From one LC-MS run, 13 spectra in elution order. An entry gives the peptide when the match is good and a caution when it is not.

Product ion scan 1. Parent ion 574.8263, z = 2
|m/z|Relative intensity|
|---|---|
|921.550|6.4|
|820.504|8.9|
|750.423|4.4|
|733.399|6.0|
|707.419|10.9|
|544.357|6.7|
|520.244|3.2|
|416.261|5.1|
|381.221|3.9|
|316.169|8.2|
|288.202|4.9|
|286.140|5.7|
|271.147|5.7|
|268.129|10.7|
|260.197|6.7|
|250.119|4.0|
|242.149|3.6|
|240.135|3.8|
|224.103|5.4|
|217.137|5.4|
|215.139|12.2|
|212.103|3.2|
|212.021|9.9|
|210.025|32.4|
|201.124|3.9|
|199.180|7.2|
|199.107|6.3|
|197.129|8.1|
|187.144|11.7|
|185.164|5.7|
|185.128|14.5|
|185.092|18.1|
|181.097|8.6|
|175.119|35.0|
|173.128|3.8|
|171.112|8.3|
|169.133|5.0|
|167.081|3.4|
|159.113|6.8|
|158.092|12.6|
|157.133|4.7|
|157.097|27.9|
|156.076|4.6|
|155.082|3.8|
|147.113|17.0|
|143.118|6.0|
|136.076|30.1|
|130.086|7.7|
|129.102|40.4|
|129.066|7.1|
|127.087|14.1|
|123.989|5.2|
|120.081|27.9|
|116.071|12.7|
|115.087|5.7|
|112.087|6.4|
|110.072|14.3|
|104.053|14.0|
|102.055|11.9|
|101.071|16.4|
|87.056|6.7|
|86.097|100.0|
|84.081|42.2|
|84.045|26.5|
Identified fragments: 86.097 (immonium L/I), 175.119 (y1+), 136.076 (immonium Y), 157.097 (a2+), 84.045 (immonium Q-NH3), 185.092 (b2+), 101.071 (immonium Q), 158.092 (y1-NH3+), 268.129 (b3-H2O+), 112.087 (immonium R-NH3), 286.140 (b3+), 416.261 (y3+), 288.202 (y2+), 750.423 (y5+), 167.081 (b2-H2O+)
Suggested sequence: SPTLYK[Carbamyl]QLR 20%; else [Carbamyl]-SPTLYKQLR 15%
The doubt is over which residue is modified.
Precursor neutral mass: 1147.638 Da

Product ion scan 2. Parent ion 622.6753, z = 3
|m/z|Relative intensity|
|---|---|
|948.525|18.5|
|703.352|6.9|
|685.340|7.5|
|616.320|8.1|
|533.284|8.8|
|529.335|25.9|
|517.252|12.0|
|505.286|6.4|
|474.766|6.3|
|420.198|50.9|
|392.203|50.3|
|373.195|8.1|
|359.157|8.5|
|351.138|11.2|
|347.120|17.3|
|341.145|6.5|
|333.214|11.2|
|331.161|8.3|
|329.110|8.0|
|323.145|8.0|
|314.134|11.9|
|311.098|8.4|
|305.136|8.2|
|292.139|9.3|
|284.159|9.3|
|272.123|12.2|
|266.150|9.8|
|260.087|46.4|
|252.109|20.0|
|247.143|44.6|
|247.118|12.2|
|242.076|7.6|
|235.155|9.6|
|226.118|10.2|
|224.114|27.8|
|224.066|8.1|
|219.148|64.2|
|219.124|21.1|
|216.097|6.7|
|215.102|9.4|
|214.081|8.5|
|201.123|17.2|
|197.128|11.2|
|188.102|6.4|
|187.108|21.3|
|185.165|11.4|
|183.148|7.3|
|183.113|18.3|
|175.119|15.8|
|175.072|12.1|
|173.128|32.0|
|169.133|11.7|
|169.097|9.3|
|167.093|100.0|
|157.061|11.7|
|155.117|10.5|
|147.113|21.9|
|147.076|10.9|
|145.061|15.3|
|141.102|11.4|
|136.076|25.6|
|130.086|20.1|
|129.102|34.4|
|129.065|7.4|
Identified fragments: 129.102 (y1-H2O+), 173.128 (a2+), 529.335 (y5+), 147.113 (y1+), 130.086 (y1-NH3+), 948.525 (y9+), 183.113 (b2-H2O+), 201.123 (b2+), 333.214 (y3+), 474.766 (y9++)
Suggested sequence: LSSGDVFVIPAGH[Carbamidomethyl]PVSVK 35%
Precursor neutral mass: 1865.004 Da

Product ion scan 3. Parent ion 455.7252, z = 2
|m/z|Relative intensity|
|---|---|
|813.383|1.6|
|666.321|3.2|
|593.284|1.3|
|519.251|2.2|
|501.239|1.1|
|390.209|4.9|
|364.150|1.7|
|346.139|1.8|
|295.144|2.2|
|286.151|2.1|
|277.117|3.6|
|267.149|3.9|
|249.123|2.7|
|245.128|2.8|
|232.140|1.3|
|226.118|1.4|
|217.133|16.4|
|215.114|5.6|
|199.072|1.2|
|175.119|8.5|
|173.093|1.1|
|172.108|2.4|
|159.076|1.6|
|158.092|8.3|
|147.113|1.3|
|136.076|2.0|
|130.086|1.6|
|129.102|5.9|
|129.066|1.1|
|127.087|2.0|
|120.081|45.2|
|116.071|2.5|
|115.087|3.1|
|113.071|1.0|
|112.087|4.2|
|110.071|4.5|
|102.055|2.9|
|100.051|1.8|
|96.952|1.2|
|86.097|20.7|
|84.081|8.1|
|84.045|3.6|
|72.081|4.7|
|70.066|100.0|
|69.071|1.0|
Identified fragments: 70.066 (immonium P), 120.081 (immonium F), 217.133 (a2+), 175.119 (y1+), 158.092 (y1-NH3+), 215.114 (y2-NH3+), 390.209 (y4+), 112.087 (immonium R-NH3), 267.149 (internal FF-CO), 277.117 (internal FE), 84.045 (immonium E-H2O), 666.321 (y6+), 102.055 (immonium E), 245.128 (b2+), 249.123 (internal FE-CO), 295.144 (internal FF), 519.251 (y5+), 286.151 (y3-NH3+), 346.139 (internal FES-H2O), 364.150 (internal FES), 813.383 (y7+), 159.076 (internal SA), 232.140 (y2+), 129.066 (internal AG), 501.239 (y5-H2O+)
Suggested sequence: PFFESAGR 99%
Mods: none | Formula: C42H59N11O12 | Mass error: +1.5 ppm | Intensity explained: 77% | Bonds covered: 6 of 7 | Precursor neutral mass: 909.436 Da

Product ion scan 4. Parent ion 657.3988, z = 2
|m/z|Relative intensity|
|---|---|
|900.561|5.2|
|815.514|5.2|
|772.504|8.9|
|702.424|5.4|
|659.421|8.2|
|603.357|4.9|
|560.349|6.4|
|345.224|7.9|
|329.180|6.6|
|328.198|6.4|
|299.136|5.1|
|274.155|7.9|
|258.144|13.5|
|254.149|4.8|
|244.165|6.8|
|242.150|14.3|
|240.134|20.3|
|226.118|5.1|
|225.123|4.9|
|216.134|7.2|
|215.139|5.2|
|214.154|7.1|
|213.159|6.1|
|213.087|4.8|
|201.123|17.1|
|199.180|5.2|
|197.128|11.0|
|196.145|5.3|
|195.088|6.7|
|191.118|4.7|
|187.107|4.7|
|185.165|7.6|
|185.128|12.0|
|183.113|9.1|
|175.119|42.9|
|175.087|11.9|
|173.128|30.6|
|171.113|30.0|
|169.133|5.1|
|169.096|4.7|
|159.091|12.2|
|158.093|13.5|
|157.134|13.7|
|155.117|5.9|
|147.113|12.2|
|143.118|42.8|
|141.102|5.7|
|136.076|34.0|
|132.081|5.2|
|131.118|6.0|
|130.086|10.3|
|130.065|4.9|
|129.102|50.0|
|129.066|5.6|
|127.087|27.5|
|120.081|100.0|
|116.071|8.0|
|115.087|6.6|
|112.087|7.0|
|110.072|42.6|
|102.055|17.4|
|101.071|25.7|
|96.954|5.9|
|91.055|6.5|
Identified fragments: 175.119 (y1+), 143.118 (a2+), 171.113 (b2+), 101.071 (immonium Q), 240.134 (b3-H2O+), 258.144 (b3+), 158.093 (y1-NH3+), 345.224 (y3+), 112.087 (immonium R-NH3), 329.180 (internal SLQ), 328.198 (y3-NH3+), 702.424 (y6+), 815.514 (y7+), 603.357 (y5+)
Suggested sequence: GLSLQLVSK[Carbamyl]GIR 65%
Precursor neutral mass: 1312.783 Da

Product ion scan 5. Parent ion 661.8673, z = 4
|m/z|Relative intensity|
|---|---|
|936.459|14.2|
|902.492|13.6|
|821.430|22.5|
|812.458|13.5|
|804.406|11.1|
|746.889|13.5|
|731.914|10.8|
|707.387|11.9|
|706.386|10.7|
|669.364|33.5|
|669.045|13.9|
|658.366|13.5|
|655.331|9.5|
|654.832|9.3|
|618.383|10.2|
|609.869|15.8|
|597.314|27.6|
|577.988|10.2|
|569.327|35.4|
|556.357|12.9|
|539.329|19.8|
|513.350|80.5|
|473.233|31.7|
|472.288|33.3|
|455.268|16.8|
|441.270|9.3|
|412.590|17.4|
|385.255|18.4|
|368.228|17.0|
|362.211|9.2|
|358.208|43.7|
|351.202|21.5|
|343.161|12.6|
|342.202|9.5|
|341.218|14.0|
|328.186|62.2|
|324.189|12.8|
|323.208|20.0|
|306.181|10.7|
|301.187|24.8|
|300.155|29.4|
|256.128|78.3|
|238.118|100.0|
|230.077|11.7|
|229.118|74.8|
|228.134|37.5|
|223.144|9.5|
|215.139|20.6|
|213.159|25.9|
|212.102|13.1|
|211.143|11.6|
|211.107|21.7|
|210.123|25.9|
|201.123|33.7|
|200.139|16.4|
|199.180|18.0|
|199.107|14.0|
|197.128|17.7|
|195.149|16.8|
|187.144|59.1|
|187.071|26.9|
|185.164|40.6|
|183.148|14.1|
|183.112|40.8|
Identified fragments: 238.118 (b3-H2O+), 513.350 (y4+), 256.128 (b3+), 358.208 (y6++), 228.134 (a3+), 300.155 (internal ALD), 351.202 (b4-H2O+), 385.255 (y3+), 368.228 (y3-NH3+), 812.458 (y7+), 306.181 (y5-NH3++)
Suggested sequence: GPTLLEALDQINEPK[Carbamidomethyl]RPSDKPLR 20%; else GPTLLEALDQINE[Carbamidomethyl]PKRPSDKPLR 5%
The doubt is over which residue is modified.
Precursor neutral mass: 2643.440 Da

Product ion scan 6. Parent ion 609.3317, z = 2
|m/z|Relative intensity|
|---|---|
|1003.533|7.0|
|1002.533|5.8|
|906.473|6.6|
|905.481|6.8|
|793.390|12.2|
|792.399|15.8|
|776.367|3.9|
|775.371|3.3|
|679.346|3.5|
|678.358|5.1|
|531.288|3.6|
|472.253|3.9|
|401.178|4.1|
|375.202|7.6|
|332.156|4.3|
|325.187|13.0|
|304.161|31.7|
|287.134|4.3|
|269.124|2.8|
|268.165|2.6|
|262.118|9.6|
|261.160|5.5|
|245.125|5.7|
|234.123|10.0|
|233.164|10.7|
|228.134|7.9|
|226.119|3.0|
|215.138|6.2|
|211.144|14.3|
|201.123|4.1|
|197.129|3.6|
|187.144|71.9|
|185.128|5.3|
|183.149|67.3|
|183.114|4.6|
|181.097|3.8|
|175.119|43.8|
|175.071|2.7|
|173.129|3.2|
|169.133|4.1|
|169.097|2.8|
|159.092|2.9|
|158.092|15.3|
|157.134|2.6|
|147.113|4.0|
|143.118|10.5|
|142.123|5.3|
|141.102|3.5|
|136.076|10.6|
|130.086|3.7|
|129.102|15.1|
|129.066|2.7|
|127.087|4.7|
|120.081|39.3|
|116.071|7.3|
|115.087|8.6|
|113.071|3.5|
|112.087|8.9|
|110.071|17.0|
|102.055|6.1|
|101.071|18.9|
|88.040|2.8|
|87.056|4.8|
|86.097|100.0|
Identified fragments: 86.097 (immonium L/I), 187.144 (a2+), 183.149 (internal LP-CO), 175.119 (y1+), 120.081 (immonium F), 304.161 (y2+), 158.092 (y1-NH3+), 211.144 (internal LP), 793.390 (y6+), 233.164 (internal FL-CO), 112.087 (immonium R-NH3), 228.134 (internal LN), 375.202 (internal FLN), 1003.533 (y8+), 906.473 (y7+), 215.138 (b2+), 102.055 (immonium E), 261.160 (internal FL), 678.358 (y5+), 87.056 (immonium N), 287.134 (y2-NH3+), 401.178 (y3-NH3+), 776.367 (y6-NH3+), 197.129 (b2-H2O+), 531.288 (y4+), 775.371 (y6-H2O+)
Suggested sequence: TLPIN[Deamidated]FLNER 90%
Mods: deamidation on N5 | Formula: C55H88N14O17 | Mass error: +3.0 ppm | Intensity explained: 67% | Bonds covered: 7 of 9 | Precursor neutral mass: 1216.649 Da

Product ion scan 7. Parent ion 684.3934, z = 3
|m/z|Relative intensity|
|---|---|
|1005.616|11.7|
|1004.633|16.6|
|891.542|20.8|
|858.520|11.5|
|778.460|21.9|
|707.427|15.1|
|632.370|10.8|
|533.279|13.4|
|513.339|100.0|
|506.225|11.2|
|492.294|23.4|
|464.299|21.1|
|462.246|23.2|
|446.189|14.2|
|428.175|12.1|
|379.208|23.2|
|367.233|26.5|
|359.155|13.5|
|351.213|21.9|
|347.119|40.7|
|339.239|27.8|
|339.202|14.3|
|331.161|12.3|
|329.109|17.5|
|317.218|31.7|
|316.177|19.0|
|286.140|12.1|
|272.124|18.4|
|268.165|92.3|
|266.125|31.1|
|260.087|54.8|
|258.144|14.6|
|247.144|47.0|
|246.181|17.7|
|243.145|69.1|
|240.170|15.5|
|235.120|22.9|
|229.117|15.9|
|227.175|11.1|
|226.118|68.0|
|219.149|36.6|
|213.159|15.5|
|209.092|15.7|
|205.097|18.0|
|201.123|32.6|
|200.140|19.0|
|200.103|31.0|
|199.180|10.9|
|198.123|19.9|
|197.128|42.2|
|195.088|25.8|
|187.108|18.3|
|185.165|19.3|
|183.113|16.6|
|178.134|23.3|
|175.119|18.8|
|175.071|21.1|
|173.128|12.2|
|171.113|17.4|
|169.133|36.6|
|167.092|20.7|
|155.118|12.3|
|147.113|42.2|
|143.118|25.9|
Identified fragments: 513.339 (y5+), 268.165 (internal PVA), 243.145 (b2+), 226.118 (b2-NH3+), 260.087 (internal SGD), 147.113 (y1+), 347.119 (internal SSGD), 317.218 (y3+), 266.125 (internal AGH), 367.233 (internal PVAV), 379.208 (internal LAGH), 778.460 (y8+), 891.542 (y9+), 272.124 (internal GDV), 246.181 (y2+), 1004.633 (y10+), 707.427 (y7+), 339.202 (b3-NH3+), 359.155 (internal SGDV)
Suggested sequence: AK[Carbamyl]LSSGDVFVILAGHPVAVK 40%
Precursor neutral mass: 2050.158 Da

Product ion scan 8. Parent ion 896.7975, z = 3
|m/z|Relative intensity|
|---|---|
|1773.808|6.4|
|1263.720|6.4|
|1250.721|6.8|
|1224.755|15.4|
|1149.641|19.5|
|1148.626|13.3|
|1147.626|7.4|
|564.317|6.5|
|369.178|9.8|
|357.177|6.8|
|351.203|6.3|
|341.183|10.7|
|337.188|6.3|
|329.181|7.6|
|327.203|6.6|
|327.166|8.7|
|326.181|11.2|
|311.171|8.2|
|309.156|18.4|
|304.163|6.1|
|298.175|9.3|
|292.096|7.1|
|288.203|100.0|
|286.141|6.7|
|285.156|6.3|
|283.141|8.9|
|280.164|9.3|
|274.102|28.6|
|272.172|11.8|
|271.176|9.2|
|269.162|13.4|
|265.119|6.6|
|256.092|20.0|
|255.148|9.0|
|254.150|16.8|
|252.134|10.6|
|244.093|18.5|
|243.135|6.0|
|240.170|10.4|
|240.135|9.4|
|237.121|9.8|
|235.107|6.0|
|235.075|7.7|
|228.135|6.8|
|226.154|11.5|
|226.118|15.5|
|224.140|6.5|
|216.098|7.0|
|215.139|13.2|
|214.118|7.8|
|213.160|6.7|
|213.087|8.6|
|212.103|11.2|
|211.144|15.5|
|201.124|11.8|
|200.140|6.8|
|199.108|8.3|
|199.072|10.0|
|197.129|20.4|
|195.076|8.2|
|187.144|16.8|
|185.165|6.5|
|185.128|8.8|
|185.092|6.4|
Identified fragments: 288.203 (y2+), 274.102 (b3+), 256.092 (b3-H2O+), 1149.641 (b12-NH3+), 226.118 (internal PAG), 369.178 (b4-H2O+), 271.176 (y2-NH3+), 327.166 (internal PAGT), 327.203 (internal LVN)
Suggested sequence: GDTIKLPAGTIVYLVNRDDN[Deamidated]EDLR 25%; else GDTIKLPAGTIVYLVN[Deamidated]RDDNEDLR 20%
The doubt is over which residue is modified.
Precursor neutral mass: 2687.371 Da

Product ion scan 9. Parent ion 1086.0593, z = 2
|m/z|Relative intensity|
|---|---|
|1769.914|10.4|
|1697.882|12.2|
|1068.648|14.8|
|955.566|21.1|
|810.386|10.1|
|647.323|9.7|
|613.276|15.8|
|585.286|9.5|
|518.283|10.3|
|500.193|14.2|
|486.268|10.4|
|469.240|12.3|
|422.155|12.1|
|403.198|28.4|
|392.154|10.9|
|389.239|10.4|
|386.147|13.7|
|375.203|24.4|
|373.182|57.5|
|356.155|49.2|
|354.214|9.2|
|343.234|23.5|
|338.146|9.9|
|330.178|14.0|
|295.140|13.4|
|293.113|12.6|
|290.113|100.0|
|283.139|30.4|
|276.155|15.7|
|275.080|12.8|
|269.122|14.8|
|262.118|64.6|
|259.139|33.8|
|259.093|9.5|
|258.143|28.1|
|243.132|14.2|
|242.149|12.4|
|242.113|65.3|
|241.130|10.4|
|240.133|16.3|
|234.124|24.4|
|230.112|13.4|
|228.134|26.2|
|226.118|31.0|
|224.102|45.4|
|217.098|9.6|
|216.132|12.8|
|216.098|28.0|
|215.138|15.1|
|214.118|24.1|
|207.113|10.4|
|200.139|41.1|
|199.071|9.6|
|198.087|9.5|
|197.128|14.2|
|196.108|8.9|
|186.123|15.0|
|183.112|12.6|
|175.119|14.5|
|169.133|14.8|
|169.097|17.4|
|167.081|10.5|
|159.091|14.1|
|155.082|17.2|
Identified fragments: 290.113 (b2+), 262.118 (a2+), 403.198 (b3+), 375.203 (a3+), 343.234 (y3+), 955.566 (y8+), 1068.648 (y9+), 242.149 (internal LAG), 1697.882 (y15+)
Suggested sequence: [Formyl]-NFLAGDEDNVISQIQRPVK 30%
Precursor neutral mass: 2170.104 Da

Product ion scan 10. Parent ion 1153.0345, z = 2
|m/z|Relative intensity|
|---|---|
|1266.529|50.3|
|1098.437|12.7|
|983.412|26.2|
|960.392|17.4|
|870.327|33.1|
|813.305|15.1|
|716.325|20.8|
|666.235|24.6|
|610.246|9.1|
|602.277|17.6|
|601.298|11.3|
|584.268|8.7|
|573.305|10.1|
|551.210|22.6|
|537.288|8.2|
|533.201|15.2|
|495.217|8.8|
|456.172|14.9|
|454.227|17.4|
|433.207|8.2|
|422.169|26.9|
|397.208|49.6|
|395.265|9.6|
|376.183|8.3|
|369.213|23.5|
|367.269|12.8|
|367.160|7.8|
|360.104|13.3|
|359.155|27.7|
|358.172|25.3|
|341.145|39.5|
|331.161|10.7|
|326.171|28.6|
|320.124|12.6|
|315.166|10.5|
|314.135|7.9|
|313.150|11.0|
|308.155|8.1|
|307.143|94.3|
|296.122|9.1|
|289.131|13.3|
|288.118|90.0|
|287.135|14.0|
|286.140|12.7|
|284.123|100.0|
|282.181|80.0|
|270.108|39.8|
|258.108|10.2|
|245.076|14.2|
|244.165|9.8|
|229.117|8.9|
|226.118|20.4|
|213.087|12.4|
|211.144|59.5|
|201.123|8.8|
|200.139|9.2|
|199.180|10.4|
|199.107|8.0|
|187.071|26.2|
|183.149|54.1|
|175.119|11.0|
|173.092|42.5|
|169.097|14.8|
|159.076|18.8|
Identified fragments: no assignments
Suggested sequence: unknown
Precursor neutral mass: 2304.054 Da

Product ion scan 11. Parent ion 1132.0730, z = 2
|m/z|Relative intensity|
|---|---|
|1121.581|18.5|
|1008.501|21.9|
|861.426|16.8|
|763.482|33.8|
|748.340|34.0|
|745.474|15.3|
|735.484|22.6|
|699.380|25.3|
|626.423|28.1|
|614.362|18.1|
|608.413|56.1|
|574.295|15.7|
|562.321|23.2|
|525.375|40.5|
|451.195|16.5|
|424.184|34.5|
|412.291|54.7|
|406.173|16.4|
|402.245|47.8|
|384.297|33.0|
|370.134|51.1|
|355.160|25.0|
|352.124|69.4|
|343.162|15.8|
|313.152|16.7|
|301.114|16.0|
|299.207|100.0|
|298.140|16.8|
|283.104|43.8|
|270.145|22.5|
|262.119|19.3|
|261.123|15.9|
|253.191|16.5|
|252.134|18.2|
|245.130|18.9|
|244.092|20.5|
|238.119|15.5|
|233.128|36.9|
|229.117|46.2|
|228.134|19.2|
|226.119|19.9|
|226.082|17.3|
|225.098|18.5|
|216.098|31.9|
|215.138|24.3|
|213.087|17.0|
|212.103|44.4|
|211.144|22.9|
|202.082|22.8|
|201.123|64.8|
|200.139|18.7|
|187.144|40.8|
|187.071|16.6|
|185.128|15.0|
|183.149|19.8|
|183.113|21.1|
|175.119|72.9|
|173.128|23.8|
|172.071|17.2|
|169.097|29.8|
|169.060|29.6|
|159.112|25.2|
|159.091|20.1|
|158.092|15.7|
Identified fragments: 370.134 (b4-H2O+), 283.104 (b3-H2O+), 169.060 (b2-H2O+), 699.380 (y6+), 562.321 (y5+), 1008.501 (b19++), 187.071 (b2+), 301.114 (b3+)
Suggested sequence: EGNSVLSGFNVEFLAHSLNTK 50%
Precursor neutral mass: 2262.131 Da

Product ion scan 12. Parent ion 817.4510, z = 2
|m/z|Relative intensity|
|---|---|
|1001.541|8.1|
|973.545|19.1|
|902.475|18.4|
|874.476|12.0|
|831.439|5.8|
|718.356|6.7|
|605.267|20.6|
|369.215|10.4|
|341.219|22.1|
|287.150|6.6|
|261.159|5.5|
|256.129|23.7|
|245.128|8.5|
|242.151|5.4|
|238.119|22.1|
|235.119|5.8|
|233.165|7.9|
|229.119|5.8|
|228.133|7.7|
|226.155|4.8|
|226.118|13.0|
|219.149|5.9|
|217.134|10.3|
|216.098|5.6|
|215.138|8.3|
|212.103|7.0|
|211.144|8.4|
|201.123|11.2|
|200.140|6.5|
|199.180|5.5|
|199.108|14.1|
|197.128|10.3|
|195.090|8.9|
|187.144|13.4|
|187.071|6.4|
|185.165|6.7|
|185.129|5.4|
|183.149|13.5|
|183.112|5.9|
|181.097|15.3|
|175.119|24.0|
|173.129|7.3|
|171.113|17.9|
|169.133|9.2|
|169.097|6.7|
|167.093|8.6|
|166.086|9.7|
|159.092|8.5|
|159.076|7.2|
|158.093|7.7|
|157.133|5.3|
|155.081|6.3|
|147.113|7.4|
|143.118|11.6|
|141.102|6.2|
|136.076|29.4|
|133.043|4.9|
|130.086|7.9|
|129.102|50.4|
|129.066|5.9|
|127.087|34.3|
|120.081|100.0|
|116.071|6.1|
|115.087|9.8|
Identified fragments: 120.081 (immonium F), 256.129 (internal PTG), 238.119 (internal PTG-H2O), 605.267 (b5+), 973.545 (a9+), 902.475 (b8+), 874.476 (a8+), 369.215 (internal AVPT), 166.086 (y1+), 1001.541 (b9+), 718.356 (b6+), 287.150 (b2-NH3+), 831.439 (b7+)
Suggested sequence: FREGDIIAVPTGIVF 85%
Mods: none | Formula: C77H120N18O21 | Mass error: -0.1 ppm | Intensity explained: 33% | Bonds covered: 6 of 14 | Precursor neutral mass: 1632.887 Da

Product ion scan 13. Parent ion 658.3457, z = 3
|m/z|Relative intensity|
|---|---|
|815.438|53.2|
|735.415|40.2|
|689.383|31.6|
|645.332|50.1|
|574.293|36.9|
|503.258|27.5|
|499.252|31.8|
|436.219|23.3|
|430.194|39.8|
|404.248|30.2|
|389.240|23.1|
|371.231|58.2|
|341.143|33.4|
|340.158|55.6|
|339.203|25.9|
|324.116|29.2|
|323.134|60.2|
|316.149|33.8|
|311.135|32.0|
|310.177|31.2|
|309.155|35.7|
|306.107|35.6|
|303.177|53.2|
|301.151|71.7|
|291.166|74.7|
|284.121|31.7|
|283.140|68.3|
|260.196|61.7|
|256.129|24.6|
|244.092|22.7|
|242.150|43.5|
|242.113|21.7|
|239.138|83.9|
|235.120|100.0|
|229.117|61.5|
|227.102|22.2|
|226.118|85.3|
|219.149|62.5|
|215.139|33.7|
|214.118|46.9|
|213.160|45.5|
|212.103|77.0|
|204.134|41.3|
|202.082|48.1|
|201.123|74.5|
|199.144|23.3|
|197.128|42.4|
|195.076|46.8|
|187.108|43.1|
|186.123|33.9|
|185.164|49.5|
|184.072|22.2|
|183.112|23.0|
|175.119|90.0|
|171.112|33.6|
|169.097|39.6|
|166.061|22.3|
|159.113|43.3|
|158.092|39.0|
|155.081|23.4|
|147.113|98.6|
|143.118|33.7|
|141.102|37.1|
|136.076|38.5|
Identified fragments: 147.113 (y1+), 212.103 (b2+), 260.196 (y2+), 323.134 (b3-H2O+), 371.231 (y3-H2O+), 195.076 (b2-NH3+), 341.143 (b3+), 689.383 (y6+), 324.116 (b3-NH3+), 436.219 (b4-H2O+), 389.240 (y3+)
Suggested sequence: NPQ[Deamidated]LQDLDIFVNSVEIK 35%; else NPQLQ[Deamidated]DLDIFVNSVEIK 30%; else N[Deamidated]PQLQDLDIFVNSVEIK 10%
The doubt is over which residue is modified.
Precursor neutral mass: 1972.015 Da

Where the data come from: Enzymatic digestion was performed using trypsin. Fragmentation = HCD.